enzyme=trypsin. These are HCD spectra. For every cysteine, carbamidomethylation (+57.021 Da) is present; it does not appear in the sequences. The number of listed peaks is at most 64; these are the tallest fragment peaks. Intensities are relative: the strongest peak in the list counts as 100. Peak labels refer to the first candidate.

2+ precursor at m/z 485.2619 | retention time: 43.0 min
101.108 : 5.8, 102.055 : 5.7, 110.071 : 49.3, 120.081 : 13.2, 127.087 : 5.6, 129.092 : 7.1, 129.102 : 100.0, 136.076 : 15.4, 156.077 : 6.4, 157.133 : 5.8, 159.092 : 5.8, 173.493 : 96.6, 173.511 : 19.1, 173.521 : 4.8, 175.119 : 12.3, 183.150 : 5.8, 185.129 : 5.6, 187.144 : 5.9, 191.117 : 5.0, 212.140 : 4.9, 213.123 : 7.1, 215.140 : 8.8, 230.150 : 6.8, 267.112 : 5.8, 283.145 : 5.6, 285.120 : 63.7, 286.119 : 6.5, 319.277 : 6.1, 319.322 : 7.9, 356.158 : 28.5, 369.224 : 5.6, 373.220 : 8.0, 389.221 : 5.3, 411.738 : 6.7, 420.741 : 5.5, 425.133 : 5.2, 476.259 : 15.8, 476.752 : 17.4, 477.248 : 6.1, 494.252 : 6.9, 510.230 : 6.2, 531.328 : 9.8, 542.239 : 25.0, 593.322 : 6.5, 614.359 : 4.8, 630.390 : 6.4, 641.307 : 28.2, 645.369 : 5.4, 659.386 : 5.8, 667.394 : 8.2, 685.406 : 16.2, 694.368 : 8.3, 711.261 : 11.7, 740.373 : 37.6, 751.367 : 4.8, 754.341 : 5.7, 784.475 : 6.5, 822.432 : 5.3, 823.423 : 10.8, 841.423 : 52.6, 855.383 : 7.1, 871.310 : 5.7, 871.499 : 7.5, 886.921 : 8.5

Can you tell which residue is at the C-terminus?
Glutamate (E).

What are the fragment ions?
y2: 285.120
y7: 841.423
H immonium: 110.071
y6: 740.373
y3: 356.158
y5: 641.307
y4: 542.239
p-NH3²⁺: 476.752
b6: 685.406
p-H2O²⁺: 476.259
b6-H2O: 667.394
b2-NH3: 213.123
int. VWAH: 494.252
b2: 230.150
b7²⁺: 411.738
a1: 101.108
y2-H2O: 267.112
W immonium: 159.092
E immonium: 102.055
b2-H2O: 212.140

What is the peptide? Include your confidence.
KTVVWAHE
Match confidence: 99%

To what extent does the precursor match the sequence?
The error is +1.3 ppm relative to the theoretical m/z of 485.2613.

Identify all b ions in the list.
b2, b6 and b7.

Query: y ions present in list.
y2, y3, y4, y5, y6 and y7.

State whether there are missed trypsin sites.
1, C-terminal to K1.